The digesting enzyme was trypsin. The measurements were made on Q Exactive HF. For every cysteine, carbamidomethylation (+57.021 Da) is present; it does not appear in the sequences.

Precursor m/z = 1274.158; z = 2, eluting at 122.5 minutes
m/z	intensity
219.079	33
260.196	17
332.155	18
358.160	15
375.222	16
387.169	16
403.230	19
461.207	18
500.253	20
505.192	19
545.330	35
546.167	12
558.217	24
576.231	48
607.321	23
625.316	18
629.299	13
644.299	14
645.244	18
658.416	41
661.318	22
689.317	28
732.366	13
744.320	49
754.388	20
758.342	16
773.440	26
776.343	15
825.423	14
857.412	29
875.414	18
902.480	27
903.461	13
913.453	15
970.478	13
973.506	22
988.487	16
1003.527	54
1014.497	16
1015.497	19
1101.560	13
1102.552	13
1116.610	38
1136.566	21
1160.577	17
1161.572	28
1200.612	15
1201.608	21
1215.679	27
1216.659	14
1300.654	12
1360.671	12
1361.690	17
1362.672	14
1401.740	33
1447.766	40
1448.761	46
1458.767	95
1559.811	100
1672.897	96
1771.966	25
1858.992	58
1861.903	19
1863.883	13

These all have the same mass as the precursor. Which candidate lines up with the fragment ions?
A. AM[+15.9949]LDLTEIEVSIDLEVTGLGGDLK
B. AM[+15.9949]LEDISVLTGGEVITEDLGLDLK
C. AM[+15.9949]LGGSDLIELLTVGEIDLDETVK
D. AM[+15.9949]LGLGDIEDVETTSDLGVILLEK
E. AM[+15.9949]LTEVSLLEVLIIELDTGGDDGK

Answer: B, AM[+15.9949]LEDISVLTGGEVITEDLGLDLK.

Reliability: high, 99%
Peak labels: 219.079 = b2; 260.196 = y2; 358.160 = internal LED; 375.222 = y3; 461.207 = b4; 505.192 = internal M[+15.9949]LED; 545.330 = y5; 558.217 = b5-H2O; 576.231 = b5; 625.316 = b6-CH4SO; 658.416 = y6; 661.318 = a6; 689.317 = b6; 758.342 = b7-H2O; 773.440 = y7; 776.343 = b7; 857.412 = b8-H2O; 875.414 = b8; 902.480 = y8; 1003.527 = y9; 1116.610 = y10; 1215.679 = y11; 1401.740 = y13; 1458.767 = y14; 1559.811 = y15; 1672.897 = y16; 1771.966 = y17; 1858.992 = y18
Looks chimeric with: VIAEMGGKDTVVVDEDADVELAAQSIFTSAFGFAGQK (3+), giving 403.230 = y4; 607.321 = y6; 754.388 = y7; 825.423 = y8; 1101.560 = b11; 1160.577 = y11